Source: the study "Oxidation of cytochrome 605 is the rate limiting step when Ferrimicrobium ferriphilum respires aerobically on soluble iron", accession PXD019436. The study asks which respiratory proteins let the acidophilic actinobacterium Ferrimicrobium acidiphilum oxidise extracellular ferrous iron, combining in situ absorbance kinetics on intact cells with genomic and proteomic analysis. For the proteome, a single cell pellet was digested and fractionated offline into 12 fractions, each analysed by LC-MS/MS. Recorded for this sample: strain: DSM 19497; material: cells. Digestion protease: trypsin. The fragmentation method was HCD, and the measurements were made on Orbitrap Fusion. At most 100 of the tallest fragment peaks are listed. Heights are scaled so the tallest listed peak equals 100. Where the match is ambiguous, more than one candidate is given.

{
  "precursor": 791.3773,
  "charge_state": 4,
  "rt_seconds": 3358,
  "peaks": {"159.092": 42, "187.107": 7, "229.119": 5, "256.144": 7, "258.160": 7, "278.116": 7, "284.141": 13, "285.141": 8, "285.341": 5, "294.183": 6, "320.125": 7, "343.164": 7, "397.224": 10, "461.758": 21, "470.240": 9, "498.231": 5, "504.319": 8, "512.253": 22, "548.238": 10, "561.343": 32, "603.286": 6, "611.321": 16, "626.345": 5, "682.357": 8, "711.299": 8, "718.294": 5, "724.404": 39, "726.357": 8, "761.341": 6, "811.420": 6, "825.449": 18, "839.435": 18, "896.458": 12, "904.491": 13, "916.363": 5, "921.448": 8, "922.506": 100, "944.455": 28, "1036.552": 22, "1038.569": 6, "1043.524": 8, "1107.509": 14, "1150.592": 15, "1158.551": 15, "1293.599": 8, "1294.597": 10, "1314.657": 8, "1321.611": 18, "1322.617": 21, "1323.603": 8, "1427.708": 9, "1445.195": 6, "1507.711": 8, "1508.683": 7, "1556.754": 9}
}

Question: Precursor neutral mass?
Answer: 3161.480 Da [(m/z − 1.00728) × 4].

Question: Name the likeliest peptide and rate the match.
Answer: VN[Deamidated]PWIDLGFDYWVENYNNPTYGPLFK
ID confidence: good, 95%

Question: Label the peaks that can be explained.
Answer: 294.183: y2 | 504.319: y4 | 561.343: y5 | 724.404: y6 | 825.449: y7 | 922.506: y8 | 461.758: y8++ | 1036.552: y9 | 1150.592: y10 | 1427.708: y12 | 1556.754: y13 | 921.448: y15++ | 498.231: b4 | 611.321: b5 | 726.357: b6 | 839.435: b7 | 896.458: b8 | 1043.524: b9 | 1158.551: b10 | 1321.611: b11 | 1507.711: b12 | 904.491: y8-H2O | 187.107: a2 | 470.240: a4 | 229.119: int(ID) | 256.144: int(PW-CO) | 278.116: int(NY) | 284.141: int(PW) | 320.125: int(GFD) | 343.164: int(VEN) | 397.224: int(PWI) | 512.253: int(N[Deamidated]PWI) | 682.357: int(PWIDLG) | 159.092: immonium W | 1322.617: b11 isotope

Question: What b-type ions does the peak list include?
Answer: b4, b5, b6, b7, b8, b9, b10, b11 and b12.

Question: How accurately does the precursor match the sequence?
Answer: Taking 791.3775 as the calculated m/z, the error equals -0.3 ppm.